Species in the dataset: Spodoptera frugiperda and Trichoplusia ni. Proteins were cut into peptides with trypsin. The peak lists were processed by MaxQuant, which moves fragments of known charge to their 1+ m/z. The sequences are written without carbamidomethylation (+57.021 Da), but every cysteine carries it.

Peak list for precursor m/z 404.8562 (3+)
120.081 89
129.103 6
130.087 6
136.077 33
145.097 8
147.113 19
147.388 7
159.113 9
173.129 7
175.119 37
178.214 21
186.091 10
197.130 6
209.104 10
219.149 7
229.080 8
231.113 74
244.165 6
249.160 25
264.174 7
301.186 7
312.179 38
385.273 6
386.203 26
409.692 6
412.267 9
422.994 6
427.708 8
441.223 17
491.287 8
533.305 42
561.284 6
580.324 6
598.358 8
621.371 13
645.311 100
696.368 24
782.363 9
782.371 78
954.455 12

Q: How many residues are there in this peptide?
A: Peptide length = 10 residues.

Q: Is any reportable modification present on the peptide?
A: Yes, the peptide carries cyclisation to pyroglutamate on the N-terminus.

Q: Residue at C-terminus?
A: Arginine, symbol R.

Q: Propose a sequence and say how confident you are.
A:
- (-17.03)-QFTAHGFEHR (prob. 99%)

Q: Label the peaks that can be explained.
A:
* 120.081 = imm F
* 175.119 = y1
* 209.104 = internal AH
* 231.113 = a2
* 312.179 = y2
* 441.223 = y3
* 645.311 = y5
* 782.371 = y6
* 954.455 = y8

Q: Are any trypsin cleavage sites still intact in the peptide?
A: Zero.